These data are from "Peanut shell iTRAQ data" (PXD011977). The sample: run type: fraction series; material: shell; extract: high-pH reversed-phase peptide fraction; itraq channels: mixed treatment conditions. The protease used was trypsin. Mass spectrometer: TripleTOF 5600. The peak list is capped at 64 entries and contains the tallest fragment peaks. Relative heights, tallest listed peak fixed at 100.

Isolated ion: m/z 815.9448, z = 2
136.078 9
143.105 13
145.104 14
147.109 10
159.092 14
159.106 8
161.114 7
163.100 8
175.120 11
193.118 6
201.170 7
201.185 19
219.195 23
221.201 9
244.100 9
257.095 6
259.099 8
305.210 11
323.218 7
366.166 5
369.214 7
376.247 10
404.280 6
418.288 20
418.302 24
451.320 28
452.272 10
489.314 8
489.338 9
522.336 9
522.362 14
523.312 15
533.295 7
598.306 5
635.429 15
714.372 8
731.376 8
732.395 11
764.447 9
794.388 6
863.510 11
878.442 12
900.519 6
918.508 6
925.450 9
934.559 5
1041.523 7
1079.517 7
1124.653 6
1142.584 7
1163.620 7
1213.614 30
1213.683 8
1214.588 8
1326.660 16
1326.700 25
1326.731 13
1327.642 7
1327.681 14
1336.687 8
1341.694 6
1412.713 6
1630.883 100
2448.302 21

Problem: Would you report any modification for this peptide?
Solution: Yes, namely an iTRAQ 8-plex tag on the N-terminus.

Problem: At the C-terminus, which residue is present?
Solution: That is arginine (R).

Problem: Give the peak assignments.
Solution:
175.120 y(1) +R
533.295 y(4) +INM
731.376 y(6) +PT
878.442 y(7) +F
1041.523 y(8) +Y
1142.584 y(9) +T
1213.614 y(10) +A
418.302 b(1) +[+304.2054]-L
489.338 b(2) +A
900.519 b(5) +TYF
714.372 y(6)-NH3
598.306 y(10)-H2O^2
136.078 immonium Y

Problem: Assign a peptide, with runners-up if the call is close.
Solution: [+304.2054]-LATYFPTINMR (0.99)